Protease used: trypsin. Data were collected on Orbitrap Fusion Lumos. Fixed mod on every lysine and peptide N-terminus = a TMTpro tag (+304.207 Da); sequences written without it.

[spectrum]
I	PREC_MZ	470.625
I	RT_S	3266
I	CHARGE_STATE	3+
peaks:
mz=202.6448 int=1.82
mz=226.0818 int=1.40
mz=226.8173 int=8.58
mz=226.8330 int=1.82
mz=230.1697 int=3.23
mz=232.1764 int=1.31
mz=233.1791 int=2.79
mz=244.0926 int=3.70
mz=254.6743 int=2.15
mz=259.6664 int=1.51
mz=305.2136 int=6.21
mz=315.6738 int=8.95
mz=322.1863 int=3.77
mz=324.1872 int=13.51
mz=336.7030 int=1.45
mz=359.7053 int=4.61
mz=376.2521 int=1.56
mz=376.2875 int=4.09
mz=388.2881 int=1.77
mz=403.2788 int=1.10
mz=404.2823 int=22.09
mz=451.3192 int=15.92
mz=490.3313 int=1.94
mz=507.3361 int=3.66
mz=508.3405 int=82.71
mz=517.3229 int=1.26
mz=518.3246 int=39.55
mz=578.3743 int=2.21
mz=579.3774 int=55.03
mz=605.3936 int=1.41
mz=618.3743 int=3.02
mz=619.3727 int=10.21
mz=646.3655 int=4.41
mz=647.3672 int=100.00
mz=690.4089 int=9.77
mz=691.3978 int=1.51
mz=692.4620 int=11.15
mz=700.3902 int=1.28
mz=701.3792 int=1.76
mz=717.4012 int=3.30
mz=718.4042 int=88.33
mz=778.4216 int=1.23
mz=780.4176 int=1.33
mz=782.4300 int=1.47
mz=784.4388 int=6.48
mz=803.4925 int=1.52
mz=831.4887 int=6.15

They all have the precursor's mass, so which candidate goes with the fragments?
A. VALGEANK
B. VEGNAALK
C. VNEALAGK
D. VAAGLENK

Option: C; peptide: VNEALAGK. The number of matched b and y ions is 2 for A, 2 for B, 10 for C and 2 for D.

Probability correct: 0.99
Peak annotations: {"226.08": "int. NE-H2O", "244.09": "int. NE", "254.67": "y2++", "305.21": "whole tag", "376.29": "a1", "404.28": "b1", "451.32": "y1", "490.33": "a2", "508.34": "y2", "518.32": "b2", "579.38": "y3", "619.37": "a3", "647.37": "b3", "690.41": "a4", "692.46": "y4", "700.39": "b4-H2O", "701.38": "b4-NH3", "718.40": "b4", "803.49": "a5", "831.49": "b5"}